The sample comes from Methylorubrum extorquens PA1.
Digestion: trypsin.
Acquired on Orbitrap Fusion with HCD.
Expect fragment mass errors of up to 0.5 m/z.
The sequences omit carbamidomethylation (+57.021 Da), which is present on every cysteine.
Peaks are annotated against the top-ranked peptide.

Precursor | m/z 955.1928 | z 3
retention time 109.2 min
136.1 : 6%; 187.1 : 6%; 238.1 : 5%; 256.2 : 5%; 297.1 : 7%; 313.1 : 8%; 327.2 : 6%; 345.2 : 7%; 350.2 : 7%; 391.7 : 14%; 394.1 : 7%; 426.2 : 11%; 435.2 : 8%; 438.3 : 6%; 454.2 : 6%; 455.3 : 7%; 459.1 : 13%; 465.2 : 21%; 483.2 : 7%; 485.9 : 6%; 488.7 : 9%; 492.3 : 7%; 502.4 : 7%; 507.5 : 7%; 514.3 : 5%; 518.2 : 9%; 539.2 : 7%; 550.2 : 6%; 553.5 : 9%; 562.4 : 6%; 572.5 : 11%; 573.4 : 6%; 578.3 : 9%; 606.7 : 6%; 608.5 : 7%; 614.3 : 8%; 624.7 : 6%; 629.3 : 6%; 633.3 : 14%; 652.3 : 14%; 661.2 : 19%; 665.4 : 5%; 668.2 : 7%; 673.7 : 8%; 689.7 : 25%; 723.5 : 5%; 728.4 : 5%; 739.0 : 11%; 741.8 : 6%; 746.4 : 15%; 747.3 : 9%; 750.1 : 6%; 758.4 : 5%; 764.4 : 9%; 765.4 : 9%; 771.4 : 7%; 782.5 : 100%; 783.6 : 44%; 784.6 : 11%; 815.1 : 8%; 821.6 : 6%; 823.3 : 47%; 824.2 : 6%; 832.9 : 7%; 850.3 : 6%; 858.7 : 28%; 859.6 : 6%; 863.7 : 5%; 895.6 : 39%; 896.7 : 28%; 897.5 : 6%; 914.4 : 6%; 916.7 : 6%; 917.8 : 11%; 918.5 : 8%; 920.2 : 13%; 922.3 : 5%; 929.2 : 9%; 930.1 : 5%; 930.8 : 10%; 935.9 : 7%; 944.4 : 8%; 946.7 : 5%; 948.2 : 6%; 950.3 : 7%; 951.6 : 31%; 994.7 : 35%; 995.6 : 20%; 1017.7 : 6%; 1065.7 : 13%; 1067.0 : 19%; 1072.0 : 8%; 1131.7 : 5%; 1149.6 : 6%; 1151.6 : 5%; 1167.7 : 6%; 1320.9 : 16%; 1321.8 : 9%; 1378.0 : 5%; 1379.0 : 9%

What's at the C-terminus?
The residue is arginine (R).

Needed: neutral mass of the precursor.
By the relation M = (m/z − 1.00728) × 3, M is 2862.557 Da.

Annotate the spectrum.
345.2 -> y3 +GLR, 572.5 -> y5 +LN, 782.5 -> y7 +PI, 895.6 -> y8 +L, 994.7 -> y9 +V, 1065.7 -> y10 +A, 1320.9 -> y13 +PGT, 661.2 -> y13(2+), 689.7 -> y14(2+) +G, 739.0 -> y15(2+) +V, 823.3 -> y17(2+) +PA, 858.7 -> y18(2+) +A, 350.2 -> b3 +AYD, 578.3 -> b5 +LD, 665.4 -> b6 +S, 764.4 -> b7 +V, 746.4 -> b7-H2O, 136.1 -> immonium Y, 747.3 -> b7-H2O+i, 783.6 -> y7+i, 896.7 -> y8+i, 995.6 -> y9+i, 1321.8 -> y13+i

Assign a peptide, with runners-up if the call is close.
{"AYDLDSVVADVAPAVGPGTAVLPILNGLR": "99%"}